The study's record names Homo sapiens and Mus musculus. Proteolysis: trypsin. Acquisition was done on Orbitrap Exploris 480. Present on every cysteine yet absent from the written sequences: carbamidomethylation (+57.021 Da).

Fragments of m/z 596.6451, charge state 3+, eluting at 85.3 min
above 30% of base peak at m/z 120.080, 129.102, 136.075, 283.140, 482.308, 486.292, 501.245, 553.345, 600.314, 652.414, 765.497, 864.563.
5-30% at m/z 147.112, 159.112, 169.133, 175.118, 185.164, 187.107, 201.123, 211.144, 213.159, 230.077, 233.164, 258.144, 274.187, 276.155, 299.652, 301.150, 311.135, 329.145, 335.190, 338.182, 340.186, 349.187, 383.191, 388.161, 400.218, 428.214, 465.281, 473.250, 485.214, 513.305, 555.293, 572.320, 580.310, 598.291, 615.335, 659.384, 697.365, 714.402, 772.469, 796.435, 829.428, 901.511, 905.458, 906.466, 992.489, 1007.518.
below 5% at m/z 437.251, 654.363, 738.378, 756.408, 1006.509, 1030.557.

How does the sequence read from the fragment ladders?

The precursor has m/z 596.6451 and charge 3+, which gives a neutral mass of 1786.913 Da.

y ladder as read from the C-terminus, with water plus a proton (19.018) as the base:
y1 147.112: +128.094 = K
y2 276.155: +129.043 = E
y4 486.292: +210.137 = maybe L/I + P; order not shown
y5 615.335: +129.043 = E
y6 714.402: +99.067 = V
y7 829.428: +115.026 = D
y8 992.489: +163.061 = Y
From the final y ion to the full peptide (MH+): 795.43 = a stretch of undetermined residues

b ladder, starting at 1.007 for a proton, read from the N-terminus:
b 388.161: +387.154 = a stretch of undetermined residues
b 501.245: +113.084 = L/I
b 600.314: +99.069 = V
b 697.365: +97.051 = P
b 796.435: +99.070 = V

Reading, N- to C-terminus: {387.154}LVPVYDVE{210.137}EK (unresolved stretches are given as masses). L is written for L/I.

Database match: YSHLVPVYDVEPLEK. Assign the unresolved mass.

YSH weighs 387.154, for the gap of 387.154.
PL weighs 210.137, for the gap of 210.137.
The peptide's calculated mass is 1786.914 Da.

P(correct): 0.99
Fragment matches: 129.102 y1-18, 136.075 immonium Y, 147.112 y1, 258.144 y2-18, 276.155 y2, 338.182 internal SHL, 340.186 internal EPL, 349.187 b6(2+), 388.161 b3, 437.251 internal SHLV, 473.250 a4, 486.292 y4, 501.245 b4, 572.320 a5, 600.314 b5, 615.335 y5, 697.365 b6, 714.402 y6, 796.435 b7, 829.428 y7, 992.489 y8